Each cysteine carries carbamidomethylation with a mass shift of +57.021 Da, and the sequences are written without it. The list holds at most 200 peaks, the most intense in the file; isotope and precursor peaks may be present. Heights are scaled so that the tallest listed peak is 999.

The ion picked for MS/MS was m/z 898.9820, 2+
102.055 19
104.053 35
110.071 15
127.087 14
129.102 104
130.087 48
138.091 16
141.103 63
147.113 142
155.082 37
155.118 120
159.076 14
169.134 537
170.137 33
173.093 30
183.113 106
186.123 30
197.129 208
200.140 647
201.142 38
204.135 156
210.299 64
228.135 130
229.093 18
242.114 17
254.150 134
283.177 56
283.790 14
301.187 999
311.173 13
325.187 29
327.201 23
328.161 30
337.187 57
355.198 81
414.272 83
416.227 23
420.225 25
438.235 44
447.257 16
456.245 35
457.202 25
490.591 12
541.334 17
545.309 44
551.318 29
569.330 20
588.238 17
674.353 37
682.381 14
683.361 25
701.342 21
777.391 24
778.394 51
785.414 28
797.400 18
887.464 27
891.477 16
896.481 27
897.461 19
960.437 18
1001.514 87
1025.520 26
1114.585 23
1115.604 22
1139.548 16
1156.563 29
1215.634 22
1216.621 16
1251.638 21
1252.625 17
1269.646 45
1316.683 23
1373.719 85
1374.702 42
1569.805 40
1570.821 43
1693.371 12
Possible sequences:
1. NIPVGTTINNVEMLPGK - 99%
PTMs: none | Elemental formula: C78H133N21O25S | Calculated mass: 1795.9502 Da | Precursor mass error: -0.4 ppm | Bonds covered: 14 of 16 | From protein: Large ribosomal subunit protein uL2 (rplB, Q0K622) | Organism: Cupriavidus necator | Precursor neutral mass: 1795.949 Da | Residues whose order the peaks leave open: N1-I2, N10-V11
Ion assignments:
301.187  y3
200.140  a2
169.134  PV-CO internal
197.129  PV internal
204.135  y2
147.113  y1
254.150  PVG internal
228.135  b2
129.102  y1-H2O
1001.514  y9
1373.719  y13
414.272  y4
355.198  PVGT internal
283.177  y3-H2O
130.087  y1-NH3
545.309  y5
1570.821  y15 iso1
1569.805  y15
201.142  a2 iso1
674.353  y6
155.082  PG internal
104.053  imm M
456.245  PVGTT internal
170.137  PV-CO internal iso1
328.161  NNV internal
186.123  y2-H2O
325.187  b3
785.414  y15^2
887.464  y8
683.361  b7
457.202  NNVE internal
1316.683  y12
1114.585  y10
1215.634  y11
569.330  PVGTTI internal
102.055  imm E
229.093  NN internal
159.076  GT internal
127.087  PG-CO internal

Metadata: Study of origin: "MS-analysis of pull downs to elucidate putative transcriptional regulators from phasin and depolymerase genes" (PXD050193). organism=Cupriavidus necator H16. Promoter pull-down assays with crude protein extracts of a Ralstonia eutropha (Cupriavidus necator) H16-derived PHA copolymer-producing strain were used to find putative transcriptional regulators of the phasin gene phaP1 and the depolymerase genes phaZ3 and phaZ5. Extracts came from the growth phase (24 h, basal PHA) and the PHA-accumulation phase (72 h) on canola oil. The digest was prepared with trypsin. The spectra were recorded on Q Exactive HF. These are deconvoluted peaks, so an ion of higher charge, the precursor included, can appear at its 1+ m/z.